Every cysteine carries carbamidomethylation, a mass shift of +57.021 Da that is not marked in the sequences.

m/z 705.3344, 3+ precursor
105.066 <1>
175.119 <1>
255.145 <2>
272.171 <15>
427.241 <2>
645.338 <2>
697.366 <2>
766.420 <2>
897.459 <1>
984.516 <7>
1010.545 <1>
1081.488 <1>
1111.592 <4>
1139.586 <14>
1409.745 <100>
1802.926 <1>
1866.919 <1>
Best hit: SCPETLTHAVGM(ox)SESPIGPK (60%)
Observed mass: 2112.981 Da
Fragment ions:
105.066 <1> (n/a)
175.119 <1> (n/a)
255.145 <2> (n/a)
272.171 <15> (n/a)
427.241 <2> (n/a)
645.338 <2> (n/a)
697.366 <2> (n/a)
766.420 <2> (n/a)
897.459 <1> (n/a)
984.516 <7> (n/a)
1010.545 <1> (n/a)
1081.488 <1> (n/a)
1111.592 <4> (n/a)
1139.586 <14> (n/a)
1409.745 <100> (n/a)
1802.926 <1> (y18-CH4SO)
1866.919 <1> (y18)

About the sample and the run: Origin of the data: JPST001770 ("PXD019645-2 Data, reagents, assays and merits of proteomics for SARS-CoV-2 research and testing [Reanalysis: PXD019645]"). Cleavage enzyme: trypsin. Spectra were acquired on Orbitrap Fusion Lumos.